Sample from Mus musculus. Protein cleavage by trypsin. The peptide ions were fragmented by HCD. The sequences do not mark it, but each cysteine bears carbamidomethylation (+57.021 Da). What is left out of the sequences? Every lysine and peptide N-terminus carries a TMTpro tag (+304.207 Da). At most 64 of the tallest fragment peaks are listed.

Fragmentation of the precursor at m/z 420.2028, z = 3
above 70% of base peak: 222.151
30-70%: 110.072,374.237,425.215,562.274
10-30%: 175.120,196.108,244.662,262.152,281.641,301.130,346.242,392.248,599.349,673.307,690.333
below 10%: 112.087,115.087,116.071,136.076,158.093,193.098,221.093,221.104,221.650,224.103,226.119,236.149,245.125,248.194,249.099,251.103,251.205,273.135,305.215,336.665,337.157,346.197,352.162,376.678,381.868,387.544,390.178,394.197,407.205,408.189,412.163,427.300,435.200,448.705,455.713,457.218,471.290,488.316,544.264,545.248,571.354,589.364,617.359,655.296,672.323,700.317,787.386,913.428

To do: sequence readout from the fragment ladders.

The precursor appears at m/z 420.2028 with charge 3+; its neutral mass is 1257.587 Da.

y series, read from the C-terminus, beginning at water plus a proton (19.018):
y1 175.120: +156.102 = R
y2 262.152: +87.032 = S
y3 425.215: +163.063 = Y
y4 562.274: +137.059 = H
y5 690.333: +128.059 = Q
y6 787.386: +97.053 = P
From the last y ion to the intact peptide (MH+): 471.21 = S(+79.97) with the terminal +304.21

The peptide comes out as S(ph)PQHYSR, calculated mass 1257.583 Da.

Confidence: 0.99
What each peak is:
ion	m/z
imm. H	110.07
imm. R-NH3	112.09
imm. Y	136.08
y1-NH3	158.09
y1	175.12
int PQ	226.12
y2-NH3	245.13
int YS	251.10
y2	262.15
int HY-CO	273.14
y4++	281.64
int HY	301.13
cleaved tag	305.22
y5-H2O++	336.67
y5-NH3++	337.16
parent-H3PO4+++	387.54
y6++	394.20
y3-H2O	407.21
y3-NH3	408.19
y3	425.22
b2-H3PO4	471.29
y4-H2O	544.26
y4-NH3	545.25
y4	562.27
b3-H3PO4	599.35
y5-H2O	672.32
y5-NH3	673.31
y5	690.33
y6	787.39